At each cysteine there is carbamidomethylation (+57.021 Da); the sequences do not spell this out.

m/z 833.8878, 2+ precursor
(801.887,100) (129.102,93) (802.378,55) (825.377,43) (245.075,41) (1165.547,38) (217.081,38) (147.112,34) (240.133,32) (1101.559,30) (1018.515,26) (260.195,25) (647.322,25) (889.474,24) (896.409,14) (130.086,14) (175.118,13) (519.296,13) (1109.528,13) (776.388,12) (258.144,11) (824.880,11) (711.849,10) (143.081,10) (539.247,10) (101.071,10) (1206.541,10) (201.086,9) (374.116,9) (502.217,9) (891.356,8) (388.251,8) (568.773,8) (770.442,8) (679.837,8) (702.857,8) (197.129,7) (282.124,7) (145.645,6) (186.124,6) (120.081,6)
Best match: DEEKM[+15.9949]EIQEMQLK
How sure: 50%
Other possibilities: DEEKM[+15.9949]ELQEMQLK (50%)
These differ only by I and L, which have the same mass.
Precursor neutral mass: 1665.761 Da
Explained peaks (top candidate):
(801.887,100)[n/a] (129.102,93)[y1-H2O+] (802.378,55)[n/a] (825.377,43)[parent-NH3++] (245.075,41)[b2+] (1165.547,38)[y9+] (217.081,38)[a2+] (147.112,34)[y1+] (240.133,32)[internal EK-H2O] (1101.559,30)[y9-CH4SO+] (1018.515,26)[y8+] (260.195,25)[y2+] (647.322,25)[y10++] (889.474,24)[y7+] (896.409,14)[n/a] (130.086,14)[y1-NH3+] (175.118,13)[n/a] (519.296,13)[y4+] (1109.528,13)[n/a] (776.388,12)[y6+] (258.144,11)[internal EK] (824.880,11)[parent-H2O++] (711.849,10)[y11++] (143.081,10)[n/a] (539.247,10)[n/a] (101.071,10)[Imm-Q] (1206.541,10)[n/a] (201.086,9)[n/a] (374.116,9)[b3+] (502.217,9)[b4+] (891.356,8)[b7+] (388.251,8)[y3+] (568.773,8)[n/a] (770.442,8)[n/a] (679.837,8)[n/a] (702.857,8)[n/a] (197.129,7)[n/a] (282.124,7)[n/a] (145.645,6)[n/a] (186.124,6)[n/a] (120.081,6)[n/a]

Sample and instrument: The sample comes from Homo sapiens. Sample details: fraction: 05. Proteins were subjected to digestion with trypsin. Peptide fragmentation: HCD.